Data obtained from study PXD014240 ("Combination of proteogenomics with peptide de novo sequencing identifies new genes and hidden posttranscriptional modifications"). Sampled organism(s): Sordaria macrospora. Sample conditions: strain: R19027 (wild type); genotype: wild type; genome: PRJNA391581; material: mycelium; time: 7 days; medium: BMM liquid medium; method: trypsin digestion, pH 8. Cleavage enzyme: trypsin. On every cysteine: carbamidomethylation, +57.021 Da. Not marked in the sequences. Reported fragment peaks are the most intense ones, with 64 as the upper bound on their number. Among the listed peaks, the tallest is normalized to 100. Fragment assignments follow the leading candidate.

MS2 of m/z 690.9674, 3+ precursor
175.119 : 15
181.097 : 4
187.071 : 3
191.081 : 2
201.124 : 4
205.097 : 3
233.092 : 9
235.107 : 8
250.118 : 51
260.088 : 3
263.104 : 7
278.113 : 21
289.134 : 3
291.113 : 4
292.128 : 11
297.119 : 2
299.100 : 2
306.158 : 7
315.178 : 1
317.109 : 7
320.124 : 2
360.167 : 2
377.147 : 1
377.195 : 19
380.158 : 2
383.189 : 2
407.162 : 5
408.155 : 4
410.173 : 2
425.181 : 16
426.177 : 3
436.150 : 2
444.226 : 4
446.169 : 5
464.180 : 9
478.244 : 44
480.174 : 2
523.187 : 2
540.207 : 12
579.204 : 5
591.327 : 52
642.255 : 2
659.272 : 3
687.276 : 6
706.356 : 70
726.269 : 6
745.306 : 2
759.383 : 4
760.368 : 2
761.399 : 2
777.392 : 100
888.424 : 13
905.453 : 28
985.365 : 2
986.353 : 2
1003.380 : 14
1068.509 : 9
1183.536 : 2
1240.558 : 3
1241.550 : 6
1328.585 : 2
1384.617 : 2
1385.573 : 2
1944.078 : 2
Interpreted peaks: 175.12 is y1, 187.07 is AD internal, 205.10 is FG internal, 235.11 is FD-CO internal, 250.12 is a2, 260.09 is SGD internal, 263.10 is FD internal, 278.11 is b2, 289.13 is y2-NH3, 292.13 is YQ internal, 306.16 is y2, 317.11 is GSGD internal, 320.12 is DFG internal, 360.17 is y3-NH3, 377.20 is y3, 408.16 is b3-NH3, 410.17 is FDF internal, 425.18 is b3, 444.23 is y8-H2O^2, 464.18 is GDYQ internal, 478.24 is y4, 523.19 is b4-NH3, 540.21 is b4, 591.33 is y5, 687.28 is b5, 706.36 is y6, 759.38 is y7-H2O, 760.37 is y7-NH3, 777.39 is y7, 888.42 is y8-NH3, 905.45 is y8, 985.37 is b9-H2O, 986.35 is b9-NH3, 1003.38 is b9, 1068.51 is y9, 1183.54 is y10, 1240.56 is y11, 1384.62 is y13
Best match: NYFDFGSGDYQADLTAMR
How sure: 0.99
Mods: none; Calculated mass: 2069.8789 Da; Error: +0.7 ppm; Cleavages seen: 15 of 17; From protein: Glucose-methanol-choline oxidoreductase N-terminal domain-containing protein (SMACR_05626, A0A8S8ZNN4); Position in protein: 526-543; Precursor neutral mass: 2069.880 Da; Cleavage: one end was not made by the enzyme